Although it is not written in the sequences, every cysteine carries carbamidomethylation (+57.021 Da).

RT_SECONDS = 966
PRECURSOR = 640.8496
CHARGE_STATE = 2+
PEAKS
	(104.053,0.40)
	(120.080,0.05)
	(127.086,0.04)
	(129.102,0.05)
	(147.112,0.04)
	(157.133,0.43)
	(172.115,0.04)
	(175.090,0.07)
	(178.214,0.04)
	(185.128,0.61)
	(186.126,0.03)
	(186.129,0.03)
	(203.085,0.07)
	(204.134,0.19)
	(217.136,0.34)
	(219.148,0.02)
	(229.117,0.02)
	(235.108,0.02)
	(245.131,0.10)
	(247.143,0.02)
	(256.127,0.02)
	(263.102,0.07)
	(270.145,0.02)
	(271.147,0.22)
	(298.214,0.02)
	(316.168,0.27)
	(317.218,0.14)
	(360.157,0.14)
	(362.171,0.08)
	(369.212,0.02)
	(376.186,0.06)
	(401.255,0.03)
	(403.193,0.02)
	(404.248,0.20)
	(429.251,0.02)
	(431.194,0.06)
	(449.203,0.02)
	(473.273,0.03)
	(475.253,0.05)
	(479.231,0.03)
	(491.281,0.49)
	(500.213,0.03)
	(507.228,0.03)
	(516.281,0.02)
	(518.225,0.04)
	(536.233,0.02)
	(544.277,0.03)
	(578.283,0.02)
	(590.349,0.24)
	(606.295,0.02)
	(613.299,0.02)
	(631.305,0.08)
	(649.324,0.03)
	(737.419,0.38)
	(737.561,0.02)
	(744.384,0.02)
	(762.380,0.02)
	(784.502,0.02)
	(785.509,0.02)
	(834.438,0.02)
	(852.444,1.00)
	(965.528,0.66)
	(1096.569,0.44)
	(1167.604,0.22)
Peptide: LAMLDFVSSLGK, probability 0.99
Calculated monoisotopic mass: 1279.6846 Da; Backbone bonds with an ion: 11 of 11; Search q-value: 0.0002; Order not fixed by the main ion series: none
Assignments: [(147.112, "y1+ +K"), (204.134, "y2+ +G"), (317.218, "y3+ +L"), (404.248, "y4+ +S"), (491.281, "y5+ +S"), (590.349, "y6+ +V"), (737.419, "y7+ +F"), (369.212, "y7++"), (852.444, "y8+ +D"), (965.528, "y9+ +L"), (1096.569, "y10+ +M"), (1167.604, "y11+ +A"), (185.128, "b2+ +LA"), (316.168, "b3+ +M"), (429.251, "b4+ +L"), (544.277, "b5+ +D"), (129.102, "y1-H2O+"), (473.273, "y5-H2O+"), (834.438, "y8-H2O+"), (157.133, "a2+"), (401.255, "a4+"), (516.281, "a5+"), (175.090, "internal AM-CO"), (203.085, "internal AM"), (217.136, "internal ML-CO"), (219.148, "internal FV-CO"), (229.117, "internal LD"), (235.108, "internal DF-CO"), (245.131, "internal ML"), (247.143, "internal FV"), (263.102, "internal DF"), (360.157, "internal MLD"), (362.171, "internal DFV"), (376.186, "internal LDF"), (431.194, "internal AMLD"), (449.203, "internal DFVS"), (475.253, "internal LDFV"), (507.228, "internal MLDF"), (104.053, "Imm-M"), (120.080, "Imm-F")]

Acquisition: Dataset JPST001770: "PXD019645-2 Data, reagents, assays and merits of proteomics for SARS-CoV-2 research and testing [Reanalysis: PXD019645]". enzyme=trypsin. These spectra were measured on Orbitrap Fusion Lumos.